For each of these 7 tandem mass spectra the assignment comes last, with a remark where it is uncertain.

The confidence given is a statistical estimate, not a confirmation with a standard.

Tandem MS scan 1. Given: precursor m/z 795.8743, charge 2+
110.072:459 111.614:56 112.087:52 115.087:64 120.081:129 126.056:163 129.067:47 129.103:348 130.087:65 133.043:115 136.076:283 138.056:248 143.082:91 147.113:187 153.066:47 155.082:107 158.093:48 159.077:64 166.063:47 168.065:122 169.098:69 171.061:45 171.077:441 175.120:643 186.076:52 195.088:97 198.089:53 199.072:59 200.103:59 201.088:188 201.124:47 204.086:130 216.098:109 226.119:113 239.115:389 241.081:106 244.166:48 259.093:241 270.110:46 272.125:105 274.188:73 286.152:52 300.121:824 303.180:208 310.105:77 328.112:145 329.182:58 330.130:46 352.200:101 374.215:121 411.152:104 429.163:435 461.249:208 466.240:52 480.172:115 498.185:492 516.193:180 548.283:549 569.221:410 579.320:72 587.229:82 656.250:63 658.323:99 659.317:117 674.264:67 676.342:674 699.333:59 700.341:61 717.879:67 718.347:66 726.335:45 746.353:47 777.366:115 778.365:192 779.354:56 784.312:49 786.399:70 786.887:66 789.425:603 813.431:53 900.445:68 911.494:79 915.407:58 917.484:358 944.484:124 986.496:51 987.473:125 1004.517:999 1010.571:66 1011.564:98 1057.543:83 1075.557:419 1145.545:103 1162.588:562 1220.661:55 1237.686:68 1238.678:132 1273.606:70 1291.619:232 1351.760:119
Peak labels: 175.120 -> y1; 303.180 -> y2; 374.215 -> y3; 461.249 -> y4; 548.283 -> y5; 676.342 -> y6; 789.425 -> y7; 917.484 -> y8; 1004.517 -> y9; 1075.557 -> y10; 1162.588 -> y11; 1291.619 -> y12; 746.353 -> y14++; 171.077 -> b2; 300.121 -> b3; 429.163 -> b4; 516.193 -> b5; 587.229 -> b6; 674.264 -> b7; 915.407 -> b9; 158.093 -> y1-NH3; 286.152 -> y2-NH3; 658.323 -> y6-H2O; 659.317 -> y6-NH3; 986.496 -> y9-H2O; 1057.543 -> y10-H2O; 1145.545 -> y11-NH3; 1273.606 -> y12-H2O; 153.066 -> b2-H2O; 411.152 -> b4-H2O; 498.185 -> b5-H2O; 569.221 -> b6-H2O; 656.250 -> b7-H2O; 784.312 -> b8-H2O; 143.082 -> a2; 272.125 -> a3; 159.077 -> internal SA; 198.089 -> internal SQ-H2O; 200.103 -> internal AQ; 201.088 -> internal AE; 216.098 -> internal SQ; 241.081 -> internal EE-H2O; 259.093 -> internal EE; 329.182 -> internal SQI; 330.130 -> internal AEE; 112.087 -> imm. R-NH3
Candidates: {"[Formyl]-AAEESASQIQSSAQR": "fairly confident"}
Molecular formula: C62H103N21O28
Error: +3.7 ppm
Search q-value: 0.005
From protein: Laminin subunit beta-3 (LAMB3, Q13751)
Precursor neutral mass: 1589.734 Da
Order not shown by the fragments: none

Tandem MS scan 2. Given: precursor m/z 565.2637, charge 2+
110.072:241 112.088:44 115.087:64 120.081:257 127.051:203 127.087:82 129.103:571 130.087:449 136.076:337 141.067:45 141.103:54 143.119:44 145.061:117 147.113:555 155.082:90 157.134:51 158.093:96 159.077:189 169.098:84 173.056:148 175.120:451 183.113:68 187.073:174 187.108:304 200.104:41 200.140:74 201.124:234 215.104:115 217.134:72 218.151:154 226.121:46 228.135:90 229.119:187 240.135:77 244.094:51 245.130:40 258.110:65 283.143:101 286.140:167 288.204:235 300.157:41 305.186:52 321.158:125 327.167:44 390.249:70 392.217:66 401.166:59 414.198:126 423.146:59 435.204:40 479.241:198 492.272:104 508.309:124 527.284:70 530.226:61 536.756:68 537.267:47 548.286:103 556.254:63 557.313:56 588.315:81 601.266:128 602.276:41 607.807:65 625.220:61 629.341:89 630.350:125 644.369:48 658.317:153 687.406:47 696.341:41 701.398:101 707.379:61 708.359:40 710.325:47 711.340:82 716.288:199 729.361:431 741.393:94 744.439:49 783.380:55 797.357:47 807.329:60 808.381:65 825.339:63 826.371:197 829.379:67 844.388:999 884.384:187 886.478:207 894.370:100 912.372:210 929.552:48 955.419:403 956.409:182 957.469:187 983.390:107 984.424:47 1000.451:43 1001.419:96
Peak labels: 147.113 -> y1; 218.151 -> y2; 305.186 -> y3; 392.217 -> y4; 707.379 -> y7; 844.388 -> y8; 957.469 -> y9; 479.241 -> y9++; 536.756 -> y10++; 173.056 -> b2; 286.140 -> b3; 423.146 -> b4; 625.220 -> b6; 825.339 -> b8; 912.372 -> b9; 129.103 -> y1-H2O; 130.087 -> y1-NH3; 200.140 -> y2-H2O; 201.124 -> y2-NH3; 826.371 -> y8-H2O; 807.329 -> b8-H2O; 894.370 -> b9-H2O; 145.061 -> a2; 884.384 -> a9; 556.254 -> precursor-H2O++
Candidates: {"GDIDAMISSAK plus a sodium ion in place of a proton (+21.982 Da), site not determined": "fairly confident"}
From protein: Laminin subunit alpha-3 (LAMA3, Q16787)
Precursor neutral mass: 1128.513 Da

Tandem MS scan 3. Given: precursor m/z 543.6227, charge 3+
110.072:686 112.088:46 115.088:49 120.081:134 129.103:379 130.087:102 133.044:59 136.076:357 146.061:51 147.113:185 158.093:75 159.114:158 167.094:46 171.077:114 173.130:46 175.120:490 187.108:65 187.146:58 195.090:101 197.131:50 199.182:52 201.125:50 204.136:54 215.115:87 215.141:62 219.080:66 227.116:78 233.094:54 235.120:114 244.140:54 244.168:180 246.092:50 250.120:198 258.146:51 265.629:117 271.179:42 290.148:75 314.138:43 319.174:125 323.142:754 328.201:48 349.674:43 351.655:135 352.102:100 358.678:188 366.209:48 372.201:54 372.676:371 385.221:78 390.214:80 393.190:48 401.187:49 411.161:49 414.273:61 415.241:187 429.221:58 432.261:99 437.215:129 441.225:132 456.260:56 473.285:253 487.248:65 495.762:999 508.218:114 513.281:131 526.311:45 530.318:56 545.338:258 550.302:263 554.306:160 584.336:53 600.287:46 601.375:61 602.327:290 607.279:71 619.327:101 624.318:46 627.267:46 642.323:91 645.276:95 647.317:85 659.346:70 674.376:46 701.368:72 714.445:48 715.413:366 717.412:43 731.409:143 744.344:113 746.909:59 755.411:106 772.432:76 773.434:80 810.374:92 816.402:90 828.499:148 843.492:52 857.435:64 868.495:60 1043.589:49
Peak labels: 175.120 -> y1; 473.285 -> y5; 659.346 -> y6; 772.432 -> y7; 235.120 -> b2; 393.190 -> b4; 265.629 -> b5++; 645.276 -> b6; 323.142 -> b6++; 744.344 -> b7; 372.676 -> b7++; 857.435 -> b8; 429.221 -> b8++; 158.093 -> y1-NH3; 271.179 -> y2-NH3; 328.201 -> y3-NH3; 456.260 -> y5-NH3; 642.323 -> y6-NH3; 755.411 -> y7-NH3; 868.495 -> y8-NH3; 627.267 -> b6-H2O; 314.138 -> b6-H2O++; 411.161 -> internal SAHD; 508.218 -> internal PSAHD; 110.072 -> imm. H; 112.088 -> imm. R-NH3
Candidates: {"HPSAHDVILE[Carbamidomethyl]GAGLR": "leaning"}
Precursor neutral mass: 1627.846 Da

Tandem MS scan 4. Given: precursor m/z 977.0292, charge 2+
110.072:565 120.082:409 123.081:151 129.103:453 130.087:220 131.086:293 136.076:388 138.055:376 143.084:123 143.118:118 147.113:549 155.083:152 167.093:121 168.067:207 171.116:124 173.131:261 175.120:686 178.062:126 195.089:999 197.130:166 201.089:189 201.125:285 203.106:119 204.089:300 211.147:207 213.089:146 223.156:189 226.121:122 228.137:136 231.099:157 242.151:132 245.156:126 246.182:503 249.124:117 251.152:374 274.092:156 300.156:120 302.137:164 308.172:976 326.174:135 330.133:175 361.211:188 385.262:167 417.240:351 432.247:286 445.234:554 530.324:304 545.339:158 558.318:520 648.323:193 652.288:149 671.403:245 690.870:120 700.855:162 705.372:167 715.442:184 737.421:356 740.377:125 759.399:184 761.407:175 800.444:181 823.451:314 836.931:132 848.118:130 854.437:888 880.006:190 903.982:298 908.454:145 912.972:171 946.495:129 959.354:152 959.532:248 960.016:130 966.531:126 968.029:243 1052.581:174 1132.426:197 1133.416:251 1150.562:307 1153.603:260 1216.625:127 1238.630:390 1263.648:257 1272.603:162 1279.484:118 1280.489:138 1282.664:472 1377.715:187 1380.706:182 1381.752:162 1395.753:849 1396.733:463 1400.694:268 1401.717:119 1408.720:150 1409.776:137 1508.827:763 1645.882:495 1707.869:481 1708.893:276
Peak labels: 147.113 -> y1; 246.182 -> y2; 361.211 -> y3; 432.247 -> y4; 545.339 -> y5; 715.442 -> y7; 1052.581 -> y10; 1153.603 -> y11; 1282.664 -> y12; 1395.753 -> y13; 1508.827 -> y14; 1645.882 -> y15; 823.451 -> y15++; 880.006 -> y16++; 195.089 -> b2; 308.172 -> b3; 445.234 -> b4; 558.318 -> b5; 671.403 -> b6; 800.444 -> b7; 1238.630 -> b11; 648.323 -> b12++; 1408.720 -> b13; 761.407 -> b14++; 1707.869 -> b16; 854.437 -> b16++; 903.982 -> b17++; 129.103 -> y1-H2O; 130.087 -> y1-NH3; 1377.715 -> y13-H2O; 167.093 -> a2; 417.240 -> a4; 530.324 -> a5; 968.029 -> precursor-H2O++; 173.131 -> internal SI-CO; 201.125 -> internal SI; 203.106 -> internal ET-CO; 213.089 -> internal ET-H2O; 223.156 -> internal HL-CO; 231.099 -> internal ET; 251.152 -> internal HL; 300.156 -> internal LAD; 110.072 -> imm. H
Candidates: {"GHLHLLETSIDGILADVK + a sodium ion in place of a proton (+21.982 Da) (site open)": "fairly confident"}
From protein: Laminin subunit gamma-2 (LAMC2, Q13753)
Precursor neutral mass: 1952.044 Da

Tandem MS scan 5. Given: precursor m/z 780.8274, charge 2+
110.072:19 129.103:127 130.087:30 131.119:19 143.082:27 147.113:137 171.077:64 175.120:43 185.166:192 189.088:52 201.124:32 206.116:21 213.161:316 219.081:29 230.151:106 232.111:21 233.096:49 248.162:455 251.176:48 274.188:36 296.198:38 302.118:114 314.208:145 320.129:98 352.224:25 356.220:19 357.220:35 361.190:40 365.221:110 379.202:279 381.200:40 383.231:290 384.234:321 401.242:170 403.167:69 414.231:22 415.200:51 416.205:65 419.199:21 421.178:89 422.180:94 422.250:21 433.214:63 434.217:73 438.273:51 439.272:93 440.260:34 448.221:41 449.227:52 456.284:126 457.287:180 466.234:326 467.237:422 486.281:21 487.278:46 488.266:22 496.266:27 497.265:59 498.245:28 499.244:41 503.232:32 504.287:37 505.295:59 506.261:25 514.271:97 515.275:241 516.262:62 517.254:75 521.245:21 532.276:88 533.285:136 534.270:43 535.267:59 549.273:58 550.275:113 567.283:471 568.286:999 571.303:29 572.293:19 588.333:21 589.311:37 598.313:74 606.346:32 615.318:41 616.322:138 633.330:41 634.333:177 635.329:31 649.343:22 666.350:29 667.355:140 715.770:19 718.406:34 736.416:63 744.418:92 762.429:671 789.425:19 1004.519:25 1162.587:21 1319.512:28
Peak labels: -
Candidates: unidentified
Precursor neutral mass: 1559.640 Da

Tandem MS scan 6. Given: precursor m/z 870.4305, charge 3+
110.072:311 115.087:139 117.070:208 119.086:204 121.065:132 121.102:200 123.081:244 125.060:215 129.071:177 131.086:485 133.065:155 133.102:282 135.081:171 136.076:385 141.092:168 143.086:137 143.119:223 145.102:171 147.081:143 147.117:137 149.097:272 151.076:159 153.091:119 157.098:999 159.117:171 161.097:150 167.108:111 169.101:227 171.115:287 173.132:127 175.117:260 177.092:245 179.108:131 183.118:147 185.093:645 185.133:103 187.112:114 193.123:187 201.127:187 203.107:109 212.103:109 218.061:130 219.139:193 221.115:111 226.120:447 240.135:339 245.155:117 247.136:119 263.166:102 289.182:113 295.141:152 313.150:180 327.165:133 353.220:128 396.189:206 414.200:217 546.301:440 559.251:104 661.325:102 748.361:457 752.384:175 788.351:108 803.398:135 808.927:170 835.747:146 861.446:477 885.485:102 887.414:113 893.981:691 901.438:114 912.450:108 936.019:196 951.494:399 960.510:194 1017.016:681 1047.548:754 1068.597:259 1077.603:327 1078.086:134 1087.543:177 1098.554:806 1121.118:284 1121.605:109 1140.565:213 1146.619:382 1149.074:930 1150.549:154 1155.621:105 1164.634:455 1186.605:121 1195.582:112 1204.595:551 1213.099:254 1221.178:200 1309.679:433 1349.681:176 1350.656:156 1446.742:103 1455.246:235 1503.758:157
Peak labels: 175.117 -> y1; 546.301 -> y5; 661.325 -> y6; 748.361 -> y7; 861.446 -> y8; 960.510 -> y9; 1047.548 -> y10; 1146.619 -> y11; 1309.679 -> y12; 1503.758 -> y13; 752.384 -> y13++; 808.927 -> y14++; 893.981 -> y16++; 951.494 -> y17++; 1017.016 -> y18++; 1098.554 -> y19++; 1149.074 -> y20++; 1213.099 -> y21++; 185.093 -> b2; 313.150 -> b3; 414.200 -> b4; 1140.565 -> y20-NH3++; 1204.595 -> y21-NH3++; 295.141 -> b3-H2O; 396.189 -> b4-H2O; 559.251 -> b5-H2O; 157.098 -> a2; 143.119 -> internal GL-CO; 171.115 -> internal GL; 226.120 -> internal PQ; 327.165 -> internal PQT; 110.072 -> imm. H; 136.076 -> imm. Y
Candidates: {"SPQTYMDGLLH[Carbamidomethyl]YVSVISDNSGLR": "fairly confident"}
Molecular formula: C113H177N31O38S
Error: +4.0 ppm
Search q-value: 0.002
From protein: Laminin subunit alpha-3 (LAMA3, Q16787)
Precursor neutral mass: 2608.270 Da
Order not shown by the fragments: S1-P2, G8-L9, N19-L22

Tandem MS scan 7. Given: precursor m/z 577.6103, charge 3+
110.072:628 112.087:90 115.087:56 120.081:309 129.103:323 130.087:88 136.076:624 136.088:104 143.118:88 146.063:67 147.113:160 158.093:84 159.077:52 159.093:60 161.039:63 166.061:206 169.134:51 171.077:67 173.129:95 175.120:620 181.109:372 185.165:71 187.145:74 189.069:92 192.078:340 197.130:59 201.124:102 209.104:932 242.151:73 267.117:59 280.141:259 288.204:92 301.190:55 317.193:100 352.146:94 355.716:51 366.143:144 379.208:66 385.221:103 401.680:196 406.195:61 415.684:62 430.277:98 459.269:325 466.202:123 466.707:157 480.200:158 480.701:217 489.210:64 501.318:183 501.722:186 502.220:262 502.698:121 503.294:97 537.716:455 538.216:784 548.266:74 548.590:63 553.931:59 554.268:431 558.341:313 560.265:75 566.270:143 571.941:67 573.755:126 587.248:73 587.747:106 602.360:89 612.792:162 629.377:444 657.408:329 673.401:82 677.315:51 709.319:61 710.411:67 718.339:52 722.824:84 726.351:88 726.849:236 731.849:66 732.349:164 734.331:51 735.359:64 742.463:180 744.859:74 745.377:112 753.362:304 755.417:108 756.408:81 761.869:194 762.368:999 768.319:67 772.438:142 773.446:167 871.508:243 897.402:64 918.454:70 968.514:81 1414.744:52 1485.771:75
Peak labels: 175.120 -> y1; 288.204 -> y2; 459.269 -> y4; 558.341 -> y5; 657.408 -> y6; 772.438 -> y7; 726.351 -> y13++; 761.869 -> y14++; 553.931 -> y15+++; 209.104 -> b2; 280.141 -> b3; 379.208 -> b4; 366.143 -> b7++; 415.684 -> b8++; 480.200 -> b9++; 537.716 -> b10++; 587.248 -> b11++; 158.093 -> y1-NH3; 385.221 -> y3-NH3; 755.417 -> y7-NH3; 753.362 -> y14-NH3++; 181.109 -> a2; 571.941 -> precursor-NH3+++; 110.072 -> imm. H; 112.087 -> imm. R-NH3; 587.747 -> b11++ 13C
Candidates: {"AHAVEGQVEDVVGNLR with a calcium ion in place of two protons (+37.947 Da); the site is not settled": "fairly confident"}
From protein: Laminin subunit beta-3 (LAMB3, Q13751)
Precursor neutral mass: 1729.809 Da

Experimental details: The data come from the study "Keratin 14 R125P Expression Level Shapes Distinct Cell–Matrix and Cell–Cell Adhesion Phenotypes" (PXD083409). The biological source of the sample is Homo sapiens. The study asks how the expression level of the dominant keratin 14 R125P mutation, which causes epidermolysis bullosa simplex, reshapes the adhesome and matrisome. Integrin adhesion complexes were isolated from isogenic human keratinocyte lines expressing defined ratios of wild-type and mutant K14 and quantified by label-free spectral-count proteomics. Recorded for this sample: material: integrin adhesion complexes from keratinocytes; time: 72 h culture; extract: DTBP-crosslinked integrin adhesion complex isolation, in-gel trypsin digestion. Cleaved with trypsin. Instrument of acquisition: Q Exactive HF.